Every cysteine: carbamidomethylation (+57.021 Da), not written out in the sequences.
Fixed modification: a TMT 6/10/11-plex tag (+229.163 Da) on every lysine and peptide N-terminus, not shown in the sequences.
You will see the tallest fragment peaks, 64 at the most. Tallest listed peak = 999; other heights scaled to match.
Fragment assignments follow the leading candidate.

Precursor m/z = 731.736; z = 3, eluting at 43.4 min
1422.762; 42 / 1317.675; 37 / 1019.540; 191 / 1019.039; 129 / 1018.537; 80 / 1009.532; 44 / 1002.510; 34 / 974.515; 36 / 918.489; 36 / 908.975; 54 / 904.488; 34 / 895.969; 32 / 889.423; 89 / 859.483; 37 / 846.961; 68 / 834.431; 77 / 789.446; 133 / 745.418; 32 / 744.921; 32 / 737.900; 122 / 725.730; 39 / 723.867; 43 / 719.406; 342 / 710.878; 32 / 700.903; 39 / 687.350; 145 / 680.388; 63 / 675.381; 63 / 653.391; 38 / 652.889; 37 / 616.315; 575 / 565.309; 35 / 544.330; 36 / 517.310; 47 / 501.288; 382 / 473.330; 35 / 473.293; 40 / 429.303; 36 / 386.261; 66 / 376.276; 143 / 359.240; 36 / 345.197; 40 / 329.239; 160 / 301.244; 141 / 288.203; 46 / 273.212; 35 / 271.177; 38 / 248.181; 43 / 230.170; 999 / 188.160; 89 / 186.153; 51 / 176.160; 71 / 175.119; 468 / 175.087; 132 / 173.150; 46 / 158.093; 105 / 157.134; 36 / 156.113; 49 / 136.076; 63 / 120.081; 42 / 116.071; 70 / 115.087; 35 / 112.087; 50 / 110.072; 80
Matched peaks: 175.119: y1, 288.203: y2, 359.240: y3, 517.310: y5, 719.406: y7, 834.431: y8, 652.889: y10++, 789.446: y12++, 846.961: y13++, 329.239: b1, 386.261: b2, 501.288: b3, 616.315: b4, 687.350: b5, 889.423: b6, 1002.510: b7, 680.388: b8++, 737.900: b9++, 158.093: y1-NH3, 271.177: y2-NH3, 744.921: y11-H2O++, 745.418: y11-NH3++, 895.969: y14-NH3++, 908.975: b13-H2O++, 301.244: a1, 473.293: a3, 974.515: a7, 725.730: p-H2O+++, 112.087: immonium R-NH3, 230.170: intact tag, 653.391: y10++ iso1
Ranking:
1. VGDDAW(ox)IKDTTGTALR (confidence 0.90)
Elemental formula: C90[13C]8H159N23[15N]2O31; Bonds covered: 13 of 15; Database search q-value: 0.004; Protein match: Titin (Ttn, A2ASS6); Neutral mass: 2192.186 Da; Residues whose order the peaks leave open: G12-T13

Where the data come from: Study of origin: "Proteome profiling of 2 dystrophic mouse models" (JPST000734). Taxonomy: Mus musculus. The sample: strain: C57BL/6 background; material: tibialis anterior muscle; health: mixed: healthy and Duchenne muscular dystrophy models; time: 80 weeks of age; multiplexed genotypes: wild type, mdx, mdx52 (3 mice each); fraction: IEF fraction 35. Enzyme: trypsin. The measurements used Q Exactive as the mass spectrometer and HCD for fragmentation.